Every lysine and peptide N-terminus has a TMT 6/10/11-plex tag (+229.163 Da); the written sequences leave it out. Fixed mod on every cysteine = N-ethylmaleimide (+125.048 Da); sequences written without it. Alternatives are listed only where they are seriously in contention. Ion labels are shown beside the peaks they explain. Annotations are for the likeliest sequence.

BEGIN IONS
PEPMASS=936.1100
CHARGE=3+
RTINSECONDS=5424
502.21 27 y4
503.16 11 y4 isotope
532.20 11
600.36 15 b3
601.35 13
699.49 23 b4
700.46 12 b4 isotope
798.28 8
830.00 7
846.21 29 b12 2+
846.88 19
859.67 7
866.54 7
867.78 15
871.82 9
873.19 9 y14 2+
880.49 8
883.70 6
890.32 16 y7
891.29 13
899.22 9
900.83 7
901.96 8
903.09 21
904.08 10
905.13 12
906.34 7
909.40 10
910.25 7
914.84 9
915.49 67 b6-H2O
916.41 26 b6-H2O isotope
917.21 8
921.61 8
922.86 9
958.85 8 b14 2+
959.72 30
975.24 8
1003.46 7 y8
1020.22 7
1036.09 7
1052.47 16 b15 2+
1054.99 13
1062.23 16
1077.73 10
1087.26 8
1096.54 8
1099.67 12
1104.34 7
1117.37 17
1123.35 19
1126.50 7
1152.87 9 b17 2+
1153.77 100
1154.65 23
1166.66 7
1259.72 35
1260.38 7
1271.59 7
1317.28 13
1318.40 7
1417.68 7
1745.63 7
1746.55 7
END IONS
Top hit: LQEVPHEGPMCDLLWSDPDDR 90%
Formula: C119[13C]4H185N30[15N]O40S2; Theoretical neutral mass: 2805.2941 Da; Mass error: +5.0 ppm; Intensity explained: 30%; Observed mass: 2805.308 Da

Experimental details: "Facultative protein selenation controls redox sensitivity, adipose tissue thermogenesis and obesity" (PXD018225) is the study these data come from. The sample is from Mus musculus. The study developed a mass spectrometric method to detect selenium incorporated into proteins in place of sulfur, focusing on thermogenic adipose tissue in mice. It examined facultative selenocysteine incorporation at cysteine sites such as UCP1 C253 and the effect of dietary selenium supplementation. Digestion was done with trypsin. The measurements used LTQ Orbitrap Velos as the mass spectrometer and CID for fragmentation. Fragment masses are of low resolution, good to about 0.5 m/z.